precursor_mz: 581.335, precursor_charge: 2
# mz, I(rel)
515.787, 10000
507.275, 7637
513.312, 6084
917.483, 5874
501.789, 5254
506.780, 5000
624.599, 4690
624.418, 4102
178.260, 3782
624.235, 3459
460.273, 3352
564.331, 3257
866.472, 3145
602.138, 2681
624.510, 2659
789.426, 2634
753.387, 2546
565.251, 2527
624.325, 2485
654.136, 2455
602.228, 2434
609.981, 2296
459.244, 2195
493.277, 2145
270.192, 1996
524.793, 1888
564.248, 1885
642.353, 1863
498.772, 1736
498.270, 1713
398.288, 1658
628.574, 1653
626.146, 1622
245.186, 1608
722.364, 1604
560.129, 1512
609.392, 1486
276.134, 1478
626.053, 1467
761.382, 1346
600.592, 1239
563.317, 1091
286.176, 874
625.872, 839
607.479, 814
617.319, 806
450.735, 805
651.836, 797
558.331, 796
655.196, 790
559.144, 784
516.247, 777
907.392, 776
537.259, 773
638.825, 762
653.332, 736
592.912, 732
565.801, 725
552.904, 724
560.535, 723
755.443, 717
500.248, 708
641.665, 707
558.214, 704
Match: RIKDEFQLL
Estimated confidence: 99%
PTMs: none | Chemical formula: C53H88N14O15 | Matched intensity: 34% | Cleavages seen: 7 of 8 | Organism: Homo sapiens | Order taken from the database: R1-I2
Ions assigned: 245.186 y2 | 270.192 b2 | 398.288 b3 | 450.735 b7-NH3(2+) | 459.244 b7(2+) | 506.780 b8-H2O(2+) | 507.275 b8-NH3(2+) | 513.312 b4 | 515.787 b8(2+) | 642.353 b5 | 789.426 b6 | 917.483 b7

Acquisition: Sample origin: Homo sapiens. Recorded for this sample: material: brain tumor tissue; clinical group: medulloblastoma; extract: HLA class I immunoprecipitation (W6/32). The peptides went into the measurement without being digested by a protease. Mass spectrometer: Orbitrap Fusion Lumos. Fragmentation method: CID.